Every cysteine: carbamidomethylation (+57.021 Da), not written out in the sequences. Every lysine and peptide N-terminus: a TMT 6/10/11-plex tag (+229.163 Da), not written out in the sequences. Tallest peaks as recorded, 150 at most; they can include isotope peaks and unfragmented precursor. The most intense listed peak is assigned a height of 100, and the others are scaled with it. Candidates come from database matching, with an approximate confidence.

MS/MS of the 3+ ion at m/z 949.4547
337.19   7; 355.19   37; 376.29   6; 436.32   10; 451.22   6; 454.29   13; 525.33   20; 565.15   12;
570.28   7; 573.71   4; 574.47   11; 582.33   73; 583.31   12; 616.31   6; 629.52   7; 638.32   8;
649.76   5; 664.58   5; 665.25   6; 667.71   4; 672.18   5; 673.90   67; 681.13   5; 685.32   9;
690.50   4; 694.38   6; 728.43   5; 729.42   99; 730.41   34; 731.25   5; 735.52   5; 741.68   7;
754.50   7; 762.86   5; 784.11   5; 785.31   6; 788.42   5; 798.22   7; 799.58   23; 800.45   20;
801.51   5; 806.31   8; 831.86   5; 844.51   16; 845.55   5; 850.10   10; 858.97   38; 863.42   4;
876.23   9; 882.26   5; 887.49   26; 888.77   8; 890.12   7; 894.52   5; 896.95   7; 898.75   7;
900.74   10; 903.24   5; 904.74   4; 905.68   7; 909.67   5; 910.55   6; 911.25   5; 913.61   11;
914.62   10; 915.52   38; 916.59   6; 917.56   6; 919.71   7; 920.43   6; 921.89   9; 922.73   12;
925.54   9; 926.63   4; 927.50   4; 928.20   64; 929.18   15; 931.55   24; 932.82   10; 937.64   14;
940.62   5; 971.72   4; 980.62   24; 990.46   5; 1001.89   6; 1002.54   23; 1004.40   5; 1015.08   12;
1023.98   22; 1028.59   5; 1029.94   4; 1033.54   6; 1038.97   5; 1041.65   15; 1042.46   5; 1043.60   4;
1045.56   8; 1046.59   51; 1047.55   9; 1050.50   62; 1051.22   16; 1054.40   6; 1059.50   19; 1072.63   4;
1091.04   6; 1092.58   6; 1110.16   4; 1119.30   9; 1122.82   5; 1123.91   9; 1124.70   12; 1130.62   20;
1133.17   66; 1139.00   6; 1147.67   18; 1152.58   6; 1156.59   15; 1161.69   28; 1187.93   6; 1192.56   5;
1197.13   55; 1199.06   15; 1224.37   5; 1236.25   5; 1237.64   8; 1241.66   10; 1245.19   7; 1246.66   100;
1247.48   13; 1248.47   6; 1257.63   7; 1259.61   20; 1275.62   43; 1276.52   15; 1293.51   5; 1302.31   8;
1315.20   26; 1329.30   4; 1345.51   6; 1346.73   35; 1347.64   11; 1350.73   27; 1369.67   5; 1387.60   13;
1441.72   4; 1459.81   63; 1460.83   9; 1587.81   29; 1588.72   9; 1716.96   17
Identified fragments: 337.19 is y_3-H2O | 355.19 is y_3 | 436.32 is y_4-H2O | 454.29 is y_4 | 525.33 is y_5 | 574.47 is b_8^2 | 582.33 is y_6 | 583.31 is y_6+i | 616.31 is b_3 | 673.90 is b_10^2 | 685.32 is y_13-H2O^2 | 694.38 is y_13^2 | 729.42 is y_7 or b_4 | 800.45 is y_8 | 801.51 is y_8+i | 844.51 is b_5 | 845.55 is b_5+i | 858.97 is b_13^2 | 887.49 is y_9 | 915.52 is b_6 | 916.59 is b_6+i | 980.62 is b_15^2 | 1002.54 is y_10 | 1015.08 is b_16-H2O^2 | 1023.98 is b_16^2 | 1046.59 is b_7 | 1047.55 is b_7+i | 1050.50 is b_17-H2O^2 or y_20-H2O^2 | 1059.50 is y_20^2 or b_17^2 | 1130.62 is y_11 | 1133.17 is b_18^2 | 1147.67 is b_8 | 1161.69 is b_19^2 | 1197.13 is b_20^2 | 1245.19 is y_23^2 | 1246.66 is b_21^2 | 1257.63 is b_9-H2O | 1259.61 is y_12 | 1275.62 is b_9 | 1276.52 is b_9+i | 1315.20 is b_22^2 | 1346.73 is b_10 | 1347.64 is b_10+i | 1350.73 is b_23^2 | 1369.67 is y_13-H2O | 1387.60 is y_13 | 1441.72 is b_11-H2O | 1459.81 is b_11 | 1460.83 is b_11+i | 1587.81 is b_12 | 1588.72 is b_12+i | 1716.96 is b_13
Best hit: QEELDAMTQALQEQDSAFGAVHAQ (secure)
PTMs: only the fixed ones
Precursor error: +1.1 ppm
Bonds covered: 20 of 23
Species: Homo sapiens
Precursor neutral mass: 2845.342 Da
Termini: one end was not made by the enzyme
Residues the ladder does not order: L4-D5, A17-F18

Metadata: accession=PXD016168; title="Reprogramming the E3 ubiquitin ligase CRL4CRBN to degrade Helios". Taxonomy: Homo sapiens. Recorded for this sample: run type: fraction series; strain: Jurkat; material: cells; health: T-cell acute lymphoblastic leukemia cell line; time: 4 hours; tmt channels: vehicle (DMSO) x3, ALV1 1 µM, ALV2 1 µM; fraction: 15. Protein digestion was performed with trypsin. Instrument used: Orbitrap Fusion Lumos. Fragmentation used: CID. MS2 resolution: low (0.5 m/z tolerance).